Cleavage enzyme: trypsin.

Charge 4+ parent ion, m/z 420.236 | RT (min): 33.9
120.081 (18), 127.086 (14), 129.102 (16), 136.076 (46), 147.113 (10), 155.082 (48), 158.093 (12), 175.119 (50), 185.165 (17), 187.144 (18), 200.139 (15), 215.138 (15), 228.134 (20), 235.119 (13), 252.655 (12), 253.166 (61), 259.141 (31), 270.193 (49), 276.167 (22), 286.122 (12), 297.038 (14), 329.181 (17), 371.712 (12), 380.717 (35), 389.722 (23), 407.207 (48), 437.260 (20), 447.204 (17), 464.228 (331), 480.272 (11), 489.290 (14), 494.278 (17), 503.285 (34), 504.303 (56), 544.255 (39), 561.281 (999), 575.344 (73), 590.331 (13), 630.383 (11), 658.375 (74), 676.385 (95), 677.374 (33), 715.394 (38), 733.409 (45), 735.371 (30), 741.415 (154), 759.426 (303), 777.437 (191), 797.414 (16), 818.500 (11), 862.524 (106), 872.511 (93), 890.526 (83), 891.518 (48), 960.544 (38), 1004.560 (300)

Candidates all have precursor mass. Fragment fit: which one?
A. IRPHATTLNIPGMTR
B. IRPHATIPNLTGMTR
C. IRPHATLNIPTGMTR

Choose A, IRPHATTLNIPGMTR. Tally of matched b and y ions: 13 for A, 9 for B and 9 for C.

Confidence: almost certain, 99%
Ions assigned: b2-NH3^2+ (127.086), int PG (155.082), y1-NH3 (158.093), y1 (175.119), int TL-CO (187.144), int LN-CO (200.139), int TL (215.138), int LN (228.134), int PH (235.119), b4^2+ (252.655), b2-NH3 (253.166), y2-NH3 (259.141), b2 (270.193), y2 (276.167), int PGM (286.122), int TLN (329.181), y3 (407.207), y4-NH3 (447.204), y4 (464.228), b9-NH3^2+ (494.278), b4 (504.303), y5-NH3 (544.255), y5 (561.281), b5 (575.344), b6-H2O (658.375), b6 (676.385), b7-H2O (759.426), b7 (777.437), a8 (862.524), b8-H2O (872.511), b8 (890.526), b9 (1004.560)